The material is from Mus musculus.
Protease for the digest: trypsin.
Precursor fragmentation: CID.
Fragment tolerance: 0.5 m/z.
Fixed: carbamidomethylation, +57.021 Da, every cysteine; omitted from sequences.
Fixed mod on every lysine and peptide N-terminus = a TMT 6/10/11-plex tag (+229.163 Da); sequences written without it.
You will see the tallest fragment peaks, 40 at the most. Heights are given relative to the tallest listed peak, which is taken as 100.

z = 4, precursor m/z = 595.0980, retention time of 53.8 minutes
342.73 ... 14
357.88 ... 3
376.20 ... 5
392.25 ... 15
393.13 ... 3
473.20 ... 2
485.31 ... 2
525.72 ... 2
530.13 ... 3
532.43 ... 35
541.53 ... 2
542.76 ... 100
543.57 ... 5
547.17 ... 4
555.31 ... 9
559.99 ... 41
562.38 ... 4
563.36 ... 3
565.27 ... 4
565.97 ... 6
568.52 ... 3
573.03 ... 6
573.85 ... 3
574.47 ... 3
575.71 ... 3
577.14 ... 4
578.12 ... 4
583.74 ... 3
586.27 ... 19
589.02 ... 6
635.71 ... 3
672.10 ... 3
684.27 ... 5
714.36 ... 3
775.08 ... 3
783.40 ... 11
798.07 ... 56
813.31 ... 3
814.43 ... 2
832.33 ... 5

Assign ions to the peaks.
y1	376.20
y2	473.20
y5	714.36
y11++	798.07
y11+++	532.43
b3	547.17
b4	684.27
b4++	342.73
b5	783.40
b5++	392.25
b11+++	555.31

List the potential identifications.
* TTDHVPSEKPLPSGPK	0.99

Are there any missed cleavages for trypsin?
Zero.

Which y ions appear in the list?
y1, y2, y5 and y11.

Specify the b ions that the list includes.
b3, b4, b5 and b11.